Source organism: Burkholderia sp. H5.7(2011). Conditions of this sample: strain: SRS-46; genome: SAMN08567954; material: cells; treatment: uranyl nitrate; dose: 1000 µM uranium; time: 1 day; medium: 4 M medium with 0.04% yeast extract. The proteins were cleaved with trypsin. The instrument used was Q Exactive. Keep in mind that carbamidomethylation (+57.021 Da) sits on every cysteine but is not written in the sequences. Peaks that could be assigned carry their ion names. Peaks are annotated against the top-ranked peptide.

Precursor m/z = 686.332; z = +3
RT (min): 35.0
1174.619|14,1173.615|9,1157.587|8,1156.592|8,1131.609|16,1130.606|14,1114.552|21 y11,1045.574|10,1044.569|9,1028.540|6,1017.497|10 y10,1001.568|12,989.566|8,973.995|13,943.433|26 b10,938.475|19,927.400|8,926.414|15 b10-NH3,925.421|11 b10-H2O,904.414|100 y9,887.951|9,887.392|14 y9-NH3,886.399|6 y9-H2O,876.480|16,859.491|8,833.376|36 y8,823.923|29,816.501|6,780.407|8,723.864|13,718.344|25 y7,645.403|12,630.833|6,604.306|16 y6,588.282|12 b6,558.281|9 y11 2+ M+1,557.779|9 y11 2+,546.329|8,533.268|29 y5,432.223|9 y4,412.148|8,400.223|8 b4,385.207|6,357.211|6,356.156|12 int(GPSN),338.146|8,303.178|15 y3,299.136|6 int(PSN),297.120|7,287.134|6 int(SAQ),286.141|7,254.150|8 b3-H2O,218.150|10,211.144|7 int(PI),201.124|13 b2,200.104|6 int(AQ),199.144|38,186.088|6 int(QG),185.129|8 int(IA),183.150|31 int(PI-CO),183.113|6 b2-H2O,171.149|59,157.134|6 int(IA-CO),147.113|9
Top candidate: LSAQGMGPSNPIADNATEAGR (secure, 99%)
Stretches of unproven order: L1-S2, A3-Q4, G5-M6, G7-N10, A19-R21